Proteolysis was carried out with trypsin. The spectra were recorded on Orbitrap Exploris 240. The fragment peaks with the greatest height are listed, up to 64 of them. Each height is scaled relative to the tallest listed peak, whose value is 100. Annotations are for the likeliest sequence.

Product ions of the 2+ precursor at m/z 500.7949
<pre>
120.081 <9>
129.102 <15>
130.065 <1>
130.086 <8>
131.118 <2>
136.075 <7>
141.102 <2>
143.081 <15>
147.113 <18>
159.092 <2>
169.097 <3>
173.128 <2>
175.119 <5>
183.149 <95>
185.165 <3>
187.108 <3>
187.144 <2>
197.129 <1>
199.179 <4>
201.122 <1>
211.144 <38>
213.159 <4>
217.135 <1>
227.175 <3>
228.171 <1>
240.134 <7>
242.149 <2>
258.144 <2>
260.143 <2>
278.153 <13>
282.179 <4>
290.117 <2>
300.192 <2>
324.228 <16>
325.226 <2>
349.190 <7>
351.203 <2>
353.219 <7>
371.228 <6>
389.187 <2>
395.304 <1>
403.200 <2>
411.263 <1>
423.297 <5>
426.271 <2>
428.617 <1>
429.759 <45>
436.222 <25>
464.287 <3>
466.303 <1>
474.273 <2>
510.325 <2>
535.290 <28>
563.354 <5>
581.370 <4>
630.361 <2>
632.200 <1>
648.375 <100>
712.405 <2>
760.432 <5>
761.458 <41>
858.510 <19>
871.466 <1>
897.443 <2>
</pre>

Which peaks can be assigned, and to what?
147.113	y1 +K
278.153	y2 +M
349.190	y3 +A
436.222	y4 +S
535.290	y5 +V
648.375	y6 +L
761.458	y7 +I
858.510	y8 +P
429.759	y8++
143.081	b2 +AA
240.134	b3 +P
353.219	b4 +I
466.303	b5 +L
129.102	y1-H2O
130.086	y1-NH3
260.143	y2-H2O
630.361	y6-H2O
325.226	a4
141.102	int. AP-CO
169.097	int. AP
183.149	int. PI-CO
185.165	int. LV-CO
187.108	int. VS
199.179	int. IL-CO
211.144	int. PI
213.159	int. LV
227.175	int. IL
258.144	int. VSA
282.179	int. API
290.117	int. SAM
300.192	int. LVS
324.228	int. PIL
371.228	int. LVSA
389.187	int. VSAM
423.297	int. PILV
510.325	int. PILVS

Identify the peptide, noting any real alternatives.
AAPILVSAMK - 99%

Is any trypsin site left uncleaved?
None were missed.

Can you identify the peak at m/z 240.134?
The peak at m/z 240.134 belongs to b3, i.e. the first 3 residues (AAP), charge 1+.